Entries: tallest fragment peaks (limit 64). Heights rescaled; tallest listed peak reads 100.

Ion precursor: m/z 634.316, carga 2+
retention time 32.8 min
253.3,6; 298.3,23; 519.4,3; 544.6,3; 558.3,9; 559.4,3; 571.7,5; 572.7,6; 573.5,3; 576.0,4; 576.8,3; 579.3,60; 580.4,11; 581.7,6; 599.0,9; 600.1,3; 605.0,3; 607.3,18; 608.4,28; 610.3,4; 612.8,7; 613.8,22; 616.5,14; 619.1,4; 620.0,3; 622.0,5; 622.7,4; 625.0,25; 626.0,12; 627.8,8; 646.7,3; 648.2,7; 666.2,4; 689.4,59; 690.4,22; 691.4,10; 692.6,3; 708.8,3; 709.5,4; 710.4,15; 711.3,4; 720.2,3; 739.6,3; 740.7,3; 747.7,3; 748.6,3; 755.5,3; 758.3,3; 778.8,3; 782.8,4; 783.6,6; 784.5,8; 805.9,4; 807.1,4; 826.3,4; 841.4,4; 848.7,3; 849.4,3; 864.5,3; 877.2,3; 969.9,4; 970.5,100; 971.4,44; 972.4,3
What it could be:
* ALIPYMPTSTSS [high, 90%]
PTMs: none
Calculated monoisotopic mass: 1266.6166 Da
Share of listed intensity explained: 52%
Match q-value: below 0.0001
Measured neutral mass: 1266.617 Da
Residues whose order the peaks leave open: A1-I3, P4-Y5, P7-S12
Peak annotations:
m/z 579.3: y6+
m/z 710.4: y7+
m/z 970.5: y9+
m/z 298.3: b3+
m/z 558.3: b5+
m/z 689.4: b6+
m/z 559.4: b5+ isotope
m/z 580.4: y6+ isotope
m/z 690.4: b6+ isotope
m/z 711.3: y7+ isotope
m/z 971.4: y9+ isotope

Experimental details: Material from Eubacterium limosum was analysed. Sample details: strain: ATCC 8486; material: cells; medium: defined medium with 50 mM proline betaine; treatment: growth substrate proline betaine. Proteins were digested with trypsin. The instrument was Orbitrap Fusion. Low-resolution MS/MS; allow 0.5 m/z on fragment masses.